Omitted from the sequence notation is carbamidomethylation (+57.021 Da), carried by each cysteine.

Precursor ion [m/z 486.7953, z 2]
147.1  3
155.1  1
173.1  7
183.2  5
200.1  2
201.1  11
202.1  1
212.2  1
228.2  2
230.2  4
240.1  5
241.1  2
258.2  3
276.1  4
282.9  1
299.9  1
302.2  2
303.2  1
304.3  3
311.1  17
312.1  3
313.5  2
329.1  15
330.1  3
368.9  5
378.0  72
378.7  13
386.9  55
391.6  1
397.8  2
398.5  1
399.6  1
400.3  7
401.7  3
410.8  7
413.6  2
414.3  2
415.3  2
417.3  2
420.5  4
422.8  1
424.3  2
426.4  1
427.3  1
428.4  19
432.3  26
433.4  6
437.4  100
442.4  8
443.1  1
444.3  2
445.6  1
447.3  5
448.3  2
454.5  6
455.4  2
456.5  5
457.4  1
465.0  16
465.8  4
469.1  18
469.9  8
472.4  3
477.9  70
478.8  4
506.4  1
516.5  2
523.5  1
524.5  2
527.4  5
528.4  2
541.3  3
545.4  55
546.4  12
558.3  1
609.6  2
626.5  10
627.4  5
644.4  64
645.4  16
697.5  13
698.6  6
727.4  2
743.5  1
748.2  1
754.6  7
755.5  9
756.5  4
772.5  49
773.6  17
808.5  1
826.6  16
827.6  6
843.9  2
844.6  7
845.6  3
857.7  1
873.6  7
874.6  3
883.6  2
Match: VTQVLREK
P(correct): 0.99
Lower-ranked matches: none
Chemical formula: C42H77N13O13; Calculated mass: 971.5764 Da; Share of listed intensity explained: 68%; Cleavages seen: 7 of 7; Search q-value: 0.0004; From protein: Aconitate hydratase A (citB, P09339); Protein positions: 278-285; Neutral mass: 971.576 Da; Order taken from the database: none
Ions assigned: y1 (147.1), a2 (173.1), b2-H2O (183.2), b2 (201.1), y2-H2O (258.2), y2 (276.1), b3-H2O (311.1), y6++ (386.9), a4 (400.3), y3-H2O (414.3), b4 (428.4), y3 (432.3), y3 iso1 (433.4), y7++ (437.4), precursor-H2O++ (477.9), y4-H2O (527.4), b5 (541.3), y4 (545.4), y4 iso1 (546.4), y5-H2O (626.5), y5 (644.4), y5 iso1 (645.4), b6 (697.5), b6 iso1 (698.6), y6-NH3 (755.5), y6-NH3 iso1 (756.5), y6 (772.5), y6 iso1 (773.6), b7 (826.6), b7 iso1 (827.6), y7 (873.6), y7 iso1 (874.6)

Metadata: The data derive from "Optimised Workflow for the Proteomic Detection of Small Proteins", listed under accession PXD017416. Taxonomy: Bacillus subtilis subsp. subtilis str. 168. Recorded for this sample: strain: 168 trp+; material: cells; extract: Lys-C digest; method: LTQ Orbitrap Elite, CID. The fragments were produced by CID. Fragments were measured at unit resolution, so match them within 0.5 m/z.